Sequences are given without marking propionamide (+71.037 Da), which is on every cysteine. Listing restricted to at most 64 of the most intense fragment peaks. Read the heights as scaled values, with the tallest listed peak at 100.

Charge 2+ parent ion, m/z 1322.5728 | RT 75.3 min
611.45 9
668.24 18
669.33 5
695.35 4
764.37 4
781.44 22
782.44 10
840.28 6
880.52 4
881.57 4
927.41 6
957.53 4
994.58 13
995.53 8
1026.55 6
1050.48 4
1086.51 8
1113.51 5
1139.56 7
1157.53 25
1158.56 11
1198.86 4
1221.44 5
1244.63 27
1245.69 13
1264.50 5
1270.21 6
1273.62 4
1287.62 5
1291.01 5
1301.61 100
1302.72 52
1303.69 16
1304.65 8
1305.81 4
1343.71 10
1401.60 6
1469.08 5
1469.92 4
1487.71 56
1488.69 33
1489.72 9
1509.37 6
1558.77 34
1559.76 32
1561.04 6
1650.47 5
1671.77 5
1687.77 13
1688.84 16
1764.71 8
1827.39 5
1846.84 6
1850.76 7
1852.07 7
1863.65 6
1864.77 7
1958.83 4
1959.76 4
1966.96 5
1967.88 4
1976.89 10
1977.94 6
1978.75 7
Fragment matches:
- 611.45: y(5)
- 668.24: y(6)
- 669.33: y(6) isotope
- 764.37: y(7)-NH3
- 781.44: y(7)
- 782.44: y(7) isotope
- 880.52: y(8)
- 957.53: b(8)
- 994.58: y(9)
- 995.53: y(9) isotope
- 1086.51: b(9)
- 1157.53: b(10) or y(10)
- 1244.63: y(11)
- 1245.69: y(11) isotope
- 1301.61: y(12)
- 1302.72: y(12) isotope
- 1343.71: b(11)
- 1487.71: y(13)
- 1488.69: y(13) isotope
- 1558.77: y(14)
- 1559.76: y(14) isotope
- 1687.77: y(15)
- 1688.84: y(15) isotope
- 1764.71: b(15)
- 1846.84: b(16)-NH3
- 1850.76: y(16)
- 1863.65: b(16)
- 1864.77: b(16) isotope
- 1958.83: b(17)-H2O
- 1976.89: b(17)
- 1977.94: b(17) isotope
Leading candidate: VMADDFDYEAWGSYNVIGFMADK
Match probability: 0.99
PTMs: none | Elemental formula: C120H166N26O38S2 | Calculated mass: 2643.1298 Da | Error: +0.5 ppm | Bond coverage: 11 of 22 | Observed mass: 2643.131 Da

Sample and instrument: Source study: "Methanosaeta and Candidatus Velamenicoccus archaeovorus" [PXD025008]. Sample details: run type: fraction series; organism: Methanosaeta and Candidatus Velamenicoccus archaeovorus (enrichment culture); material: cells; medium: methanogenic medium with limonene as carbon source; fraction: gel slice 02. Protease: trypsin. Fragmentation: CID; instrument: LTQ Orbitrap Velos. Expect fragment mass errors of up to 0.5 m/z.